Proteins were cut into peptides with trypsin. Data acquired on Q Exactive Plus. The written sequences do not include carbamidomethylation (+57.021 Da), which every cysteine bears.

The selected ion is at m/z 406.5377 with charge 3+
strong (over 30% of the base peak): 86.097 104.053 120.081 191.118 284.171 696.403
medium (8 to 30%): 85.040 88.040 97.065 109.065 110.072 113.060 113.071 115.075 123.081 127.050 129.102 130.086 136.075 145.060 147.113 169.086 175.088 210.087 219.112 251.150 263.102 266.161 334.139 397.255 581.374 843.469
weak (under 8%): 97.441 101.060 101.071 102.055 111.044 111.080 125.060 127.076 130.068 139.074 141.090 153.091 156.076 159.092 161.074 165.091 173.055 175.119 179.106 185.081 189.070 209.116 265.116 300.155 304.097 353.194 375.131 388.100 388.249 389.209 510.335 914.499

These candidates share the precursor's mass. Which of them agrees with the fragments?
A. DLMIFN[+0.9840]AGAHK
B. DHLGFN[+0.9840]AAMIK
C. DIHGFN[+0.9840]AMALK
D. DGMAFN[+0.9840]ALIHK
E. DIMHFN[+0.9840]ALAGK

D
Count the b and y ions that match: 2 for A, 2 for B, 1 for C, 11 for D and 2 for E.

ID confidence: almost certain
Ion assignments: 86.097 imm. L/I | 88.040 a1+ | 104.053 imm. M | 110.072 imm. H | 120.081 imm. F | 129.102 y1-H2O+ | 130.086 y1-NH3+ | 145.060 a2+ | 147.113 y1+ | 161.074 GM-CO internal | 173.055 b2+ | 189.070 GM internal | 191.118 AF-CO internal | 219.112 AF internal | 251.150 IH internal | 263.102 FN[+0.9840] internal | 266.161 y2-H2O+ | 284.171 y2+ | 300.155 N[+0.9840]AL internal | 304.097 b3+ | 334.139 AFN[+0.9840] internal | 375.131 b4+ | 397.255 y3+ | 510.335 y4+ | 581.374 y5+ | 696.403 y6+ | 843.469 y7+ | 914.499 y8+